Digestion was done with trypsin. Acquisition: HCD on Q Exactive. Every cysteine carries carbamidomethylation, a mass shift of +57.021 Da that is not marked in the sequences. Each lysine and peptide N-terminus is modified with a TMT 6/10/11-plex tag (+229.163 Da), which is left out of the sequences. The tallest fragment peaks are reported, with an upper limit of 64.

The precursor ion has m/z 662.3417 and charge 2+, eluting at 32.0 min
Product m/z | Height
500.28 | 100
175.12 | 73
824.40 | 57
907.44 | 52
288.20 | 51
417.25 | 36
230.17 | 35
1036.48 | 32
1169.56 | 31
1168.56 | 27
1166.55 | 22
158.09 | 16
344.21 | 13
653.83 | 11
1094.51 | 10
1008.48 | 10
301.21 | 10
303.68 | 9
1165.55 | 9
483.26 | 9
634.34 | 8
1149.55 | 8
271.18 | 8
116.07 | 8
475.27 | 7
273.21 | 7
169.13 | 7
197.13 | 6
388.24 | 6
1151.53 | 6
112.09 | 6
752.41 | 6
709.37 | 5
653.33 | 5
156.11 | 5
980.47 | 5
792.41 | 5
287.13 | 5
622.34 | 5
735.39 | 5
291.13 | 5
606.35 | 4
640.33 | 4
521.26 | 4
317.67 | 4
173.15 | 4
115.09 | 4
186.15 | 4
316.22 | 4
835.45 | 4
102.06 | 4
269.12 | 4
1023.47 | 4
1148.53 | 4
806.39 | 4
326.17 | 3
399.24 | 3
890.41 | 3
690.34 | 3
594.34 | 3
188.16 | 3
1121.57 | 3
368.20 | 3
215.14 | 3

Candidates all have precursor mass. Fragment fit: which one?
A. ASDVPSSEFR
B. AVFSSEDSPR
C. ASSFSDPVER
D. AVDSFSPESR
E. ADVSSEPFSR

Option C.

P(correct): 99%
Peaks accounted for:
y4: 500.28
y1: 175.12
b6: 824.40
whole tag: 230.17
y1-NH3: 158.09
p-NH3++: 653.83
b1: 301.21
y4-NH3: 483.26
b3: 475.27
a1: 273.21
PV-CO internal: 169.13
PV internal: 197.13
b2: 388.24
imm. R-NH3: 112.09
b5: 709.37
p-H2O++: 653.33
y2-NH3: 287.13
b4: 622.34
imm. E: 102.06
y9: 1023.47
b6-H2O: 806.39
PVE internal: 326.17
a4: 594.34